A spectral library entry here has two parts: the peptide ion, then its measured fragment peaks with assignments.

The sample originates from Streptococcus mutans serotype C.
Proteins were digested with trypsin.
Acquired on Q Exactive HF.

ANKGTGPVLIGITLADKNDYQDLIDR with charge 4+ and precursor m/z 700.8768
	202.082=16%
	203.066=16%
	213.160=31% <VL internal>
	215.139=11% <IT internal>
	220.092=19%
	226.119=10%
	228.135=11%
	233.129=14%
	254.150=13% <GPV internal>
	261.124=20%
	272.160=15% <GIT internal>
	278.150=11%
	290.146=13% <y2>
	292.129=9% <YQ internal>
	297.156=11% <b3-NH3>
	303.666=17%
	315.167=11% <ADK internal>
	367.234=12% <GPVL internal>
	389.182=100%
	403.233=14% <y3>
	460.254=11%
	488.253=29%
	516.315=34% <y4>
	529.272=10% <b6>
	538.745=12%
	540.314=9%
	547.751=8%
	557.269=13%
	575.283=18%
	631.344=29% <y5>
	640.314=11% <y10(2+)>
	653.398=9%
	670.360=17%
	681.268=12%
	725.396=25% <b8>
	733.349=25% <y12(2+)>
	759.396=27% <y6>
	789.893=18% <y13(2+)>
	802.409=11%
	822.381=14%
	831.899=9% <y14-NH3(2+)>
	838.478=39% <b9>
	840.414=24% <y14(2+)>
	864.331=19%
	882.342=19%
	889.440=9%
	890.424=11%
	893.429=14%
	894.396=8%
	907.451=29%
	922.456=22% <y7>
	925.471=41% <y16(2+)>
	951.404=9%
	963.397=8%
	1008.599=17% <b11>
	1037.487=20% <y8>
	1076.486=20%
	1094.488=10%
	1151.540=39% <y9>
	1176.537=8%
	1279.615=13% <y10>
	1394.662=16% <y11>
	1465.689=18% <y12>
	1466.674=11%
Estimated confidence: almost certain

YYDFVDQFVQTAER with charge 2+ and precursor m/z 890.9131
	129.102=15%
	136.076=97% <Y immonium>
	153.102=4%
	157.133=3%
	169.134=2%
	175.118=16% <y1>
	187.144=4%
	197.129=3%
	201.105=4%
	201.123=9%
	213.087=2%
	215.138=2%
	219.149=6% <FV-CO internal>
	226.155=2%
	229.119=2%
	235.107=11% <DF-CO internal>
	244.092=3% <DQ internal>
	247.143=3% <FV internal>
	254.119=2%
	254.149=7%
	263.103=16% <DF internal>
	263.135=2%
	279.097=10% <YD internal>
	299.138=56% <a2>
	303.682=11%
	304.161=7% <y2>
	312.154=2%
	327.133=21% <b2>
	343.163=3% <VDQ internal>
	353.218=3%
	362.173=11% <DFV internal>
	375.197=9% <y3>
	391.159=5% <DQF internal>
	424.216=3%
	426.166=12% <YDF internal>
	441.202=2%
	442.160=63% <b3>
	476.246=17% <y4>
	490.234=2%
	496.204=2%
	525.230=5% <YDFV internal>
	561.235=12% <a4>
	586.297=2% <y5-H2O>
	587.279=8% <y5-NH3>
	589.225=2% <b4>
	604.304=23% <y5>
	703.373=30% <y6>
	714.898=5%
	752.325=2%
	850.441=36% <y7>
	960.485=4% <y8-H2O>
	961.478=14% <y8-NH3>
	962.460=5%
	978.497=45% <y8>
	993.461=2%
	1075.508=2% <y9-H2O>
	1076.495=7% <y9-NH3>
	1093.525=100% <y9>
	1192.594=43% <y10>
	1339.666=23% <y11>
	1348.646=2%
	1428.792=11%
	1437.665=2% <y12-NH3>
	1454.685=40% <y12>
Estimated confidence: almost certain

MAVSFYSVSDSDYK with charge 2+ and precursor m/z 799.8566
	110.072=11%
	120.081=41% <F immonium>
	129.103=42% <y1-H2O>
	130.069=10%
	136.076=47% <Y immonium>
	147.113=11% <y1>
	175.090=57% <a2>
	185.165=11%
	187.108=10% <VS internal>
	203.085=100% <b2>
	207.114=10%
	216.919=58%
	230.115=9%
	240.134=8%
	302.154=28% <b3>
	303.655=33%
	310.176=32% <y2>
	316.163=9%
	425.207=9% <y3>
	512.236=28% <y4>
	714.290=50% <y6>
	813.370=12% <y7>
	900.399=58% <y8>
	1017.480=9%
	1026.434=15%
	1063.464=52% <y9>
	1064.454=28%
	1210.531=16% <y10>
	1297.555=54% <y11>
Estimated confidence: almost certain

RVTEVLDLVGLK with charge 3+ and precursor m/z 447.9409
	102.055=4% <E immonium>
	129.102=10% <y1-H2O>
	130.050=2%
	130.086=7% <y1-NH3>
	143.118=3% <GL-CO internal>
	147.113=17% <y1>
	149.023=15%
	167.034=3%
	171.112=1% <GL internal>
	183.113=3% <VT-H2O internal>
	185.164=5% <VL-CO internal>
	201.123=13% <VT internal>
	211.155=2%
	213.159=3% <VL internal>
	228.181=1% <a2>
	229.118=14% <EV internal>
	242.186=2% <y2-H2O>
	256.176=3% <b2>
	260.196=7% <y2>
	270.181=5% <LVG internal>
	282.181=2%
	286.138=1%
	297.179=1%
	298.175=3%
	303.662=2%
	310.175=1%
	313.197=1%
	317.217=31% <y3>
	328.185=4% <VLD internal>
	339.212=5% <b3-H2O>
	342.202=3% <EVL internal>
	355.268=2%
	357.223=7% <b3>
	385.207=10% <DLVG internal>
	396.250=1%
	399.222=2%
	414.245=1%
	416.286=24% <y4>
	441.250=1%
	442.238=6%
	458.271=16% <a4>
	468.256=2% <b4-H2O>
	469.241=2% <b4-NH3>
	470.299=2%
	480.281=1%
	486.266=100% <b4>
	498.283=3%
	529.370=17% <y5>
	539.329=2%
	540.319=1%
	557.339=22% <a5>
	567.324=4% <b5-H2O>
	568.318=1%
	585.334=69% <b5>
	626.387=2% <y6-H2O>
	644.396=51% <y6>
	670.421=3% <a6>
	698.416=4% <b6>
	739.470=1% <y7-H2O>
	757.481=20% <y7>
	813.445=18% <b7>
	856.548=1% <y8>
	926.530=3% <b8>
Estimated confidence: almost certain

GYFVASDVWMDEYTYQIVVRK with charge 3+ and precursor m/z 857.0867
	193.097=100% <a2>
	217.276=58%
	219.149=44% <FV-CO internal>
	221.092=78% <b2>
	247.143=12% <FV internal>
	274.104=27% <ASD internal>
	283.142=13%
	303.215=14% <y2>
	303.657=23%
	303.695=14%
	323.138=30%
	345.175=11%
	356.222=10%
	368.160=78% <b3>
	373.171=40% <VASD internal>
	402.279=15% <y3>
	501.350=33% <y4>
	531.253=9%
	559.249=9%
	614.434=18% <y5>
	742.491=29% <y6>
	866.430=14%
	877.404=14%
	905.553=16% <y7>
	916.450=11%
	1006.602=41% <y8>
	1016.498=36% <y16(2+)>
	1052.515=13%
	1165.582=11%
	1169.650=45% <y9>
	1234.531=13%
	1298.698=35% <y10>
	1413.737=76% <y11>
	1414.720=46%
	1544.779=71% <y12>
	1730.846=38% <y13>
Estimated confidence: almost certain